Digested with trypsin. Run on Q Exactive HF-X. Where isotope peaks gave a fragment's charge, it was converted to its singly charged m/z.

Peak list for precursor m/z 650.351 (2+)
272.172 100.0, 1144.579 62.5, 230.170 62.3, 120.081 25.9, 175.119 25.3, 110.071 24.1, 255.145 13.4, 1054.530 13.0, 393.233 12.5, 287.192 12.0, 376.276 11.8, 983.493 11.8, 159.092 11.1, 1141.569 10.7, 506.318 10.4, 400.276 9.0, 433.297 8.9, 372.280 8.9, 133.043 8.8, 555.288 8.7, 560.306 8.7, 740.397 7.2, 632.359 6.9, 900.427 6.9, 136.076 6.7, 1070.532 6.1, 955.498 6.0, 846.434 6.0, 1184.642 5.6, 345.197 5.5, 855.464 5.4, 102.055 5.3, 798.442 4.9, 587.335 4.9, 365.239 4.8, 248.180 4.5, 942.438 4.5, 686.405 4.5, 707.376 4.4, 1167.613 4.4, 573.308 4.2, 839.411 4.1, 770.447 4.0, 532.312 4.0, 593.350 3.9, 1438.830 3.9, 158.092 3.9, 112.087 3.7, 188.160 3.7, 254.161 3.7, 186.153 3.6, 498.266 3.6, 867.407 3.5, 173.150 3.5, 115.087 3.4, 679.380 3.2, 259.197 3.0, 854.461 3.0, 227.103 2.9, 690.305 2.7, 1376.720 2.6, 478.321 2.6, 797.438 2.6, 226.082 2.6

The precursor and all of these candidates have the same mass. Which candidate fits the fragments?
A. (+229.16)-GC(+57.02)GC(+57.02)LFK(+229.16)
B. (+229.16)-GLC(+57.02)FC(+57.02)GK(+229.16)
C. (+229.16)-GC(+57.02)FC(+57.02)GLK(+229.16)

Result: B, (+229.16)-GLC(+57.02)FC(+57.02)GK(+229.16).

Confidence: 98%
Peak identities: y1 +K(+229.16) at 376.28 | y2 +G at 433.30 | y4 +FC(+57.02) at 740.40 | y5 +C(+57.02) at 900.43 | b1 +(+229.16)-G at 287.19 | b2 +L at 400.28 | b3 +C(+57.02) at 560.31 | b4 +F at 707.38 | b5 +C(+57.02) at 867.41 | a1 at 259.20 | a2 at 372.28 | a3 at 532.31 | a4 at 679.38 | a5 at 839.41 | imm F at 120.08 | imm C(cam) at 133.04 | intact tag at 230.17